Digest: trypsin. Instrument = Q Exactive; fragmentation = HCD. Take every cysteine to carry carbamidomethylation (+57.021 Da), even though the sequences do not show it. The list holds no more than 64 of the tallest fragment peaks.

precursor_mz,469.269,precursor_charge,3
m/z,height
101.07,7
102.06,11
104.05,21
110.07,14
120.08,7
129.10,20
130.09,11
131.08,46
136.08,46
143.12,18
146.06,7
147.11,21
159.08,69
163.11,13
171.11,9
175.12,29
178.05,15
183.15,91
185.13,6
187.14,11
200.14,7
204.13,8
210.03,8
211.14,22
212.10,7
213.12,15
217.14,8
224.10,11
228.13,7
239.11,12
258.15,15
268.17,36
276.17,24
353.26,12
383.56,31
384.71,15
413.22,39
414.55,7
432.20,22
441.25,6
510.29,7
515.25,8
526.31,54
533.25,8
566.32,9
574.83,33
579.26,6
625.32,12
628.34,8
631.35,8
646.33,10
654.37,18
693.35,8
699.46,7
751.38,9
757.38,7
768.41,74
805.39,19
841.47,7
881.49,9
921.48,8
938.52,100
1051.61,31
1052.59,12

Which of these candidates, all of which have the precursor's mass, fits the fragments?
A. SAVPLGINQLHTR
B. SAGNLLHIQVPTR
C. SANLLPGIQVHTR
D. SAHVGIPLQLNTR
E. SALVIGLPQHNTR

A, namely SAVPLGINQLHTR. In terms of matched b and y ions, the counts are 14 for A, 3 for B, 4 for C, 4 for D and 3 for E.

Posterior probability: 99%
Fragment matches: y1 175.12; y2 276.17; y3 413.22; y4 526.31; y5 654.37; y6 768.41; y6^2 384.71; y7 881.49; y7^2 441.25; y8 938.52; y9 1051.61; y10^2 574.83; y10^3 383.56; b2 159.08; b3 258.15; y6-NH3 751.38; y8-NH3 921.48; y10-NH3^2 566.32; a2 131.08; internal AV-CO 143.12; internal AV 171.11; internal PL-CO 183.15; internal PL 211.14; internal AVP 268.17; Imm-Q 101.07; Imm-H 110.07